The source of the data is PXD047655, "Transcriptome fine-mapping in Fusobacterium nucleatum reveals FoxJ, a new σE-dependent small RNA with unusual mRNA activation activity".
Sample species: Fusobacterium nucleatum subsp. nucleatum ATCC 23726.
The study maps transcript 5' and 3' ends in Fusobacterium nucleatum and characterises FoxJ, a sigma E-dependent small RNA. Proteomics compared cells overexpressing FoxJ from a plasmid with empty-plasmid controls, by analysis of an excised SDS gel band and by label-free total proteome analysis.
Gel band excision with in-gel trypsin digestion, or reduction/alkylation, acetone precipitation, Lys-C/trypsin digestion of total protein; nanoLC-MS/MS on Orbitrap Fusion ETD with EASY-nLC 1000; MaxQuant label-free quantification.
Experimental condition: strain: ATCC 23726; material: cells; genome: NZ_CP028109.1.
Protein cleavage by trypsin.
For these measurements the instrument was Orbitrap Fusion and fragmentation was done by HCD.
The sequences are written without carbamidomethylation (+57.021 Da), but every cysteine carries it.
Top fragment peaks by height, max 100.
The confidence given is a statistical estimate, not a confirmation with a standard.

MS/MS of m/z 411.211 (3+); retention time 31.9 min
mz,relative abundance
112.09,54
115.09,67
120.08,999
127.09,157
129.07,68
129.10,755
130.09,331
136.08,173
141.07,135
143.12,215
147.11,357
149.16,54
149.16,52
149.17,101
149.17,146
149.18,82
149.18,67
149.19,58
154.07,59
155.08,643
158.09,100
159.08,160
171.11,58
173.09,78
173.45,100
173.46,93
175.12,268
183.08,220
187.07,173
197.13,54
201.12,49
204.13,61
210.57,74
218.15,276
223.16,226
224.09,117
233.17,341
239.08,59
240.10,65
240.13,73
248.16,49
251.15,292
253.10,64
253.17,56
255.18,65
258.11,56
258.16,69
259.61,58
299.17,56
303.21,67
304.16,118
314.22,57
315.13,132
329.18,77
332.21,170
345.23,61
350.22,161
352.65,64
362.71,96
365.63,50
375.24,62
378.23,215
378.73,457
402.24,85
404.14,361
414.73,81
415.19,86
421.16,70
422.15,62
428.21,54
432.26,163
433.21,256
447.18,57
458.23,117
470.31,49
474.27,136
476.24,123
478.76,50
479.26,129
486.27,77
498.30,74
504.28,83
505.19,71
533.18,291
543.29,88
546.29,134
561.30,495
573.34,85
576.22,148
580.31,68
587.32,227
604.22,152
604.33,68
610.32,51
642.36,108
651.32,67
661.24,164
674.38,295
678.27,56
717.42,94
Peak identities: y1-H2O at 129.10; y1 at 147.11; y1-NH3 at 130.09; y2 at 218.15; b2-H2O at 183.08; y4 at 476.24; y4-H2O at 458.23; y6 at 717.42; y7-NH3(2+) at 414.73; a2 at 173.09; y3-H2O at 329.18; y5 at 604.33; b3-H2O at 240.10; b3 at 258.11; y8-H2O(2+) at 478.76; y2-NH3 at 201.12
Peptide call: EAGEQLKEEAK
Reliability: probable, 90%
Molecular formula: C51H86N14O21
Monoisotopic mass: 1230.6092 Da
Matched intensity: 19%
Bond coverage: 6 of 10
Species: Fusobacterium nucleatum
Stretches of unproven order: E1-G3, E4-Q5